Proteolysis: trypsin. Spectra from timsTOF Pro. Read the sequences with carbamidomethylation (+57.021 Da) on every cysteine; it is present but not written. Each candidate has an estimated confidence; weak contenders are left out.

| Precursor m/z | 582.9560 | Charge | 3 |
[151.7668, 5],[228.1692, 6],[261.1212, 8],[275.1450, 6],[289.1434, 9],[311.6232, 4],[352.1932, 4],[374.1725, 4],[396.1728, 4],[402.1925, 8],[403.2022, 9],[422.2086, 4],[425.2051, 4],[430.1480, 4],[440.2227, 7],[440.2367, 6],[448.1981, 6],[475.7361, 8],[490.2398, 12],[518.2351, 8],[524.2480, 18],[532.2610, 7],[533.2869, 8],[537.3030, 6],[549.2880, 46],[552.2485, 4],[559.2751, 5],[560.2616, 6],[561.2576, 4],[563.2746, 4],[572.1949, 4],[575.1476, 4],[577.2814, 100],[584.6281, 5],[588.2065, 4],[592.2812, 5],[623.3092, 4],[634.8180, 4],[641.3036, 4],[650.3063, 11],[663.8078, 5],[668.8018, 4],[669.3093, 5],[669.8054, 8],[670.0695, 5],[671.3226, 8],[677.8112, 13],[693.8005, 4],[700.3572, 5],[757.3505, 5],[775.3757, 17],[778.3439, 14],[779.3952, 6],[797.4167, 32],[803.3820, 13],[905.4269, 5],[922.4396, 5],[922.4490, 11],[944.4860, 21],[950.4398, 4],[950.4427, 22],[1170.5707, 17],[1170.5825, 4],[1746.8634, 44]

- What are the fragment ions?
  m/z 228.1692: y2-H2O
m/z 261.1212: internal PY
m/z 289.1434: b5++
m/z 374.1725: internal PEF
m/z 402.1925: b7++
m/z 422.2086: b4-H2O
m/z 440.2227: b4
m/z 518.2351: internal PEGHP
m/z 524.2480: b9++
m/z 537.3030: y5
m/z 549.2880: a5
m/z 559.2751: b5-H2O
m/z 560.2616: b5-NH3
m/z 577.2814: b5
m/z 668.8018: b12-H2O++
m/z 669.3093: b12-NH3++
m/z 669.8054: b12-NH3++ isotope
m/z 677.8112: b12++
m/z 700.3572: y6
m/z 779.3952: y7-H2O
m/z 797.4167: y7
m/z 803.3820: b7
m/z 922.4490: a8
m/z 944.4860: y8
m/z 950.4427: b8
m/z 1170.5825: y10
m/z 1746.8634: p

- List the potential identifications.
  RPEGHPEFPYSGFVK, 99%

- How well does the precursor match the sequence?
  The calculated m/z is 582.9581, so the error is -3.7 ppm.

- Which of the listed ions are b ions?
  b4, b5, b7, b8, b9 and b12.

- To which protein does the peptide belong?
  Zinc finger CCCH domain-containing protein 13-like (LOC113065217, A0A6P6M6S0, Carassius auratus), residues 1388 to 1402.